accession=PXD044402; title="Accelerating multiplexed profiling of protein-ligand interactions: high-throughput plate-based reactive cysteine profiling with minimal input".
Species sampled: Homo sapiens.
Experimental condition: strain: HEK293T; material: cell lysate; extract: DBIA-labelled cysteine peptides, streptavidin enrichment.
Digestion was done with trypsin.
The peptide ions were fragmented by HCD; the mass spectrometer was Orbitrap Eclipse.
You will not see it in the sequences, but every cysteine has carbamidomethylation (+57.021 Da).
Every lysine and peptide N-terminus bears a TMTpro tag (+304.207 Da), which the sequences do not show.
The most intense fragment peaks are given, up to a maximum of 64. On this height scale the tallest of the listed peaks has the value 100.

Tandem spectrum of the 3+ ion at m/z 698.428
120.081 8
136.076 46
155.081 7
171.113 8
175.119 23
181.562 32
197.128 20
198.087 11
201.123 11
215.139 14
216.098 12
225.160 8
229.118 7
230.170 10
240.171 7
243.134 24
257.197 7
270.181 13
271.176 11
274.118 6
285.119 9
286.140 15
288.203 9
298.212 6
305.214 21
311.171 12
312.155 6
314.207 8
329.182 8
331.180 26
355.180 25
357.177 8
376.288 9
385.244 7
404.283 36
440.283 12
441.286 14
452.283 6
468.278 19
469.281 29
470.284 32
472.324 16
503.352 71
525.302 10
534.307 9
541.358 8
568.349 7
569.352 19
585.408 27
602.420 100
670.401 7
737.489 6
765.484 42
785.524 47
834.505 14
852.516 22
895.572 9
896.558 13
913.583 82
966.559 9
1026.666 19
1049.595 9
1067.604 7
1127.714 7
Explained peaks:
y1 +R: 175.119
y2 +I: 288.203
y4 +AI: 472.324
y5 +I: 585.408
y7 +SI: 785.524
y8 +Q: 913.583
y9 +I: 1026.666
y10 +T: 1127.714
b1 +V: 404.283
b2 +V: 503.352
b3 +V: 602.420
b4 +Y: 765.484
b5 +S: 852.516
b6 +N: 966.559
b7 +T: 1067.604
y2-NH3: 271.176
y8-H2O: 895.572
y8-NH3: 896.558
b5-H2O: 834.505
b7-H2O: 1049.595
a1: 376.288
a4: 737.489
int. TI-H2O: 197.128
int. NT-H2O: 198.087
int. SI: 201.123
int. TI: 215.139
int. NT: 216.098
int. IIA: 298.212
int. NTI-H2O: 311.171
int. SII: 314.207
int. NTI: 329.182
int. SIIA: 385.244
Y immonium: 136.076
tag ion: 305.214
Putative IDs:
1. VVVYSNTIQSIIAIIR (99%)
Molecular formula: C90[13C]7H166N22[15N]2O26; Theoretical neutral mass: 2092.2581 Da; Share of listed intensity explained: 66%; Bonds covered: 13 of 15; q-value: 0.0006; Organism: Homo sapiens; Stretches of unproven order: S10-I11, A13-I14